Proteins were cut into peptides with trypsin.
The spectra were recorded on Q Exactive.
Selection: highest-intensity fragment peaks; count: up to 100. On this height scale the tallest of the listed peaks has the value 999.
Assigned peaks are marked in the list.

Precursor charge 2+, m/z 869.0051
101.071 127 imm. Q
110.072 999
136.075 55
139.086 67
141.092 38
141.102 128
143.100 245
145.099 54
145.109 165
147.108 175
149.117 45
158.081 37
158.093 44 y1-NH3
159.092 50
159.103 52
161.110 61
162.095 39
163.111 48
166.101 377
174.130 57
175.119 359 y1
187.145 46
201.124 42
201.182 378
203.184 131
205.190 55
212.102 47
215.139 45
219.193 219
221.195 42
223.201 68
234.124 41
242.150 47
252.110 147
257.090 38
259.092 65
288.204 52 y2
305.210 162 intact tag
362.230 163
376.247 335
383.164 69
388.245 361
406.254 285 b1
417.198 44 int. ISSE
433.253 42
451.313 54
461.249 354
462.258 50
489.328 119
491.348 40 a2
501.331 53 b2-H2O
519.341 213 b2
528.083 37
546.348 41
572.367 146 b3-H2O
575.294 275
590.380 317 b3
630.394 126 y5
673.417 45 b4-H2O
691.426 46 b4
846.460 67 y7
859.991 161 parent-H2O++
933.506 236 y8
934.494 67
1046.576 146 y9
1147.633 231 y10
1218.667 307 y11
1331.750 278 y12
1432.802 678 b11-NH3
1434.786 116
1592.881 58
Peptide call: (+304.21)-TLATISSELQTIR
P(correct): 99%
Precursor error: -1.7 ppm
Matched intensity: 40%
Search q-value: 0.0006
Protein's organism: Ctenopharyngodon idella
Measured neutral mass: 1735.996 Da
Residues the ladder does not order: S7-E8, L9-T11